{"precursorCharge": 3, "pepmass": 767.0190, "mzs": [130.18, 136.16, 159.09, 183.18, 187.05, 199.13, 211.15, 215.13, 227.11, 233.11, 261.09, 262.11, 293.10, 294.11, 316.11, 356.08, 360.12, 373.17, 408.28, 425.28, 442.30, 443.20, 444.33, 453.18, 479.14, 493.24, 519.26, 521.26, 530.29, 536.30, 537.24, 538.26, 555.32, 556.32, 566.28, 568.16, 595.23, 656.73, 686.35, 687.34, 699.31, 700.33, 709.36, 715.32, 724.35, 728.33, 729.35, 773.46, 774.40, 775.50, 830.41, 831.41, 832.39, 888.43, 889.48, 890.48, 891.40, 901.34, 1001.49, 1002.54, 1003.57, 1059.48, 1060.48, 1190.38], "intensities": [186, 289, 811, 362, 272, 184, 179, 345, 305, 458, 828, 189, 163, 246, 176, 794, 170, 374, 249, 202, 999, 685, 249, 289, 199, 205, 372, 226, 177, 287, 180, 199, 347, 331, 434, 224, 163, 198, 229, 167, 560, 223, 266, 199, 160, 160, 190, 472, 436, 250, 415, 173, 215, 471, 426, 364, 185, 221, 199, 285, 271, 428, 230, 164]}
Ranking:
1. MEVPEEPIWEGTAMYQNFK, near certain, 99%
Theoretical neutral mass: 2298.0337 Da
Mass error: +0.6 ppm
Matched intensity: 36%
Cleavages seen: 12 of 18
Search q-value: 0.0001
Protein match: Glycogen synthase (glgA, Q113E3)
Measured neutral mass: 2298.035 Da
Order not fixed by the main ion series: M1-E2, P4-E6, P7-W9, F18-K19
What each peak is: 136.16 -> immonium Y; 159.09 -> immonium W; 233.11 -> a2+; 261.09 -> b2+; 294.11 -> y2+; 360.12 -> b3+; 408.28 -> y3+; 519.26 -> y4-NH3+; 521.26 -> y9-H2O++; 530.29 -> y9++; 536.30 -> y4+; 568.16 -> b5-H2O+; 595.23 -> y10++; 699.31 -> y5+; 700.33 -> y5+ iso1; 715.32 -> b6+; 830.41 -> y6+; 831.41 -> y6+ iso1; 901.34 -> y7+; 1002.54 -> y8+; 1059.48 -> y9+; 1060.48 -> y9+ iso1

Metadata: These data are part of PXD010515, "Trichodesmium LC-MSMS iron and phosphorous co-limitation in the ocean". Taxonomy: Trichodesmium erythraeum IMS101. The proteins had been digested by trypsin. Acquisition instrument: Orbitrap Fusion. Fragment m/z values are accurate only to about 0.5.